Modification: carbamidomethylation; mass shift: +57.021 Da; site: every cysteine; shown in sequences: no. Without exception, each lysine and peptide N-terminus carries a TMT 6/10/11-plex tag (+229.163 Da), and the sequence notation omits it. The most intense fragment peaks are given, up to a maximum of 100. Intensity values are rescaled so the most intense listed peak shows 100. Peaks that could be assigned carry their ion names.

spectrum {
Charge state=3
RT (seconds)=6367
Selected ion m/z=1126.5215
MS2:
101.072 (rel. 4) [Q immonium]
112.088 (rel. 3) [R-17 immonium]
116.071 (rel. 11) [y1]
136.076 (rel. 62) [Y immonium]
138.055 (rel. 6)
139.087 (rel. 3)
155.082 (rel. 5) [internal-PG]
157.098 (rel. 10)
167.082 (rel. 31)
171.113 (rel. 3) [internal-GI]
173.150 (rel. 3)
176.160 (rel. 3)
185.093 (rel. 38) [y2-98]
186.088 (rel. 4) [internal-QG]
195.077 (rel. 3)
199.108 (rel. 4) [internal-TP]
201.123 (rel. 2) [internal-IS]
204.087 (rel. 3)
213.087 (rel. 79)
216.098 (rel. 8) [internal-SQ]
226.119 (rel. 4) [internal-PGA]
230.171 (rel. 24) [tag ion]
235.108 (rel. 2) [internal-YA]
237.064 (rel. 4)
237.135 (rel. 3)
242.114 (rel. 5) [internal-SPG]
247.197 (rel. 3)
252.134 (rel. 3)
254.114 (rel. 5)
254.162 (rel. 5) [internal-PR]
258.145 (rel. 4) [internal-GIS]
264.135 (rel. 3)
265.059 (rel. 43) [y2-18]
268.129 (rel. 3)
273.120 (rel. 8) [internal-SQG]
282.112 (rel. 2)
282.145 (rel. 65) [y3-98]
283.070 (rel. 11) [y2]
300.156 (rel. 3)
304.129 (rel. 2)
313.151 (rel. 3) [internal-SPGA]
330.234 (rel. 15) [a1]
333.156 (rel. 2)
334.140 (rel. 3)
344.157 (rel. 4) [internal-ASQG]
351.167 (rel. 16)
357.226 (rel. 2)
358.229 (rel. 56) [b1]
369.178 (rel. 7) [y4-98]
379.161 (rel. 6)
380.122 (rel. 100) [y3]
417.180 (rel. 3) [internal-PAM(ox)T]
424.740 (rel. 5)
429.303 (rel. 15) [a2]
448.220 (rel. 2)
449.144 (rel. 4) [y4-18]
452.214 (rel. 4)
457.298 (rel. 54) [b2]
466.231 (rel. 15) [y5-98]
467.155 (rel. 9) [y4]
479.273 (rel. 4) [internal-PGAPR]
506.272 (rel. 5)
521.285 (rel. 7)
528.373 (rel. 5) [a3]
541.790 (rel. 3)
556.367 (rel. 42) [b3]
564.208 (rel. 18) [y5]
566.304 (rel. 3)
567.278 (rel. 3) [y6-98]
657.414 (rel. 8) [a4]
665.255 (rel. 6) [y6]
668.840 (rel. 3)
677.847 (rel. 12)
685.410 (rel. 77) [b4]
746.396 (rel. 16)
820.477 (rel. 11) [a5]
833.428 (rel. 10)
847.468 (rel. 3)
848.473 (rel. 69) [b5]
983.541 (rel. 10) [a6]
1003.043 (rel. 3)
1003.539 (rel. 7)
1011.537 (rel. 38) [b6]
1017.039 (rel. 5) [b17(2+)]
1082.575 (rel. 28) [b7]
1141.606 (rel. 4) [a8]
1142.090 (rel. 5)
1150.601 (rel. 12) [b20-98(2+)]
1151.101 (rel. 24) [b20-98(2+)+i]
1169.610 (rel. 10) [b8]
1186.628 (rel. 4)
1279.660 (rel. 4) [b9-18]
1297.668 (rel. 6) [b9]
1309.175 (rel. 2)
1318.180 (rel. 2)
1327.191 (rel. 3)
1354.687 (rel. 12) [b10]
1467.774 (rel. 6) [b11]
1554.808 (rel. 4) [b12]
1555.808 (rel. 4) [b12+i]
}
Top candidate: QVVEYYASQGISPGAPRPST(ph)PAM(ox)TPSPS(ph)P [tentative] or QVVEYYASQGISPGAPRPS(ph)TPAM(ox)TPSPS(ph)P [speculative]
Neutral mass: 3376.543 Da

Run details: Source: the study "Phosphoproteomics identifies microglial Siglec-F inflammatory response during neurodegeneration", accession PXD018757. The sample derives from Mus musculus. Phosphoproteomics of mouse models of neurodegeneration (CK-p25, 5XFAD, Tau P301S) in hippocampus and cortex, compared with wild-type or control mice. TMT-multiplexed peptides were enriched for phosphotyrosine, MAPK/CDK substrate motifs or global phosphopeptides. Recorded for this sample: method: TMT labelled, phosphopeptide enrichment, LC-MS/MS. Proteins were digested with trypsin. Fragmentation was carried out by HCD.